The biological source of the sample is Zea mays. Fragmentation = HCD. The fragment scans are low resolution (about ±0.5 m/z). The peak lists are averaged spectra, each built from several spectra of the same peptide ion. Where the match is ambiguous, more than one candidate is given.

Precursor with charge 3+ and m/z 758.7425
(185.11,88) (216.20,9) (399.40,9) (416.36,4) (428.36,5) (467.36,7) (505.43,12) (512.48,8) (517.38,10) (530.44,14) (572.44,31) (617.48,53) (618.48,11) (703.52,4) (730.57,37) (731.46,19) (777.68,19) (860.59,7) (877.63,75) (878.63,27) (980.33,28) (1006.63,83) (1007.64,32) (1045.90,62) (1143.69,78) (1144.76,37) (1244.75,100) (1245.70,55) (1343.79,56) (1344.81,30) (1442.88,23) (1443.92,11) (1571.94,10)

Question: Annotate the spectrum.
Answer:
ion	m/z
y4+	530.44
y5+	617.48
y6+	730.57
y7+	877.63
y8+	1006.63
y9+	1143.69
y9++	572.44
y10+	1244.75
y11+	1343.79
y12+	1442.88
y13+	1571.94
y17++	1045.90
b2+	185.11
b6+	703.52
y7-NH3+	860.59
y13-H2O++	777.68
y16-H2O++	980.33
a4+	399.40
a5+ or y4-H2O+	512.48
y5+ isotope	618.48
y6+ isotope	731.46
y7+ isotope	878.63
y8+ isotope	1007.64
y9+ isotope	1144.76
y10+ isotope	1245.70
y11+ isotope	1344.81
y12+ isotope	1443.92

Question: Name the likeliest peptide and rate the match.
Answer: ALLELYEVVTHEFLSQNLR
Posterior probability: 99%

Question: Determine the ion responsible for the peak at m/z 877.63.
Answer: m/z 877.63 corresponds to y7+, i.e. the last 7 residues (FLSQNLR), charge 1+.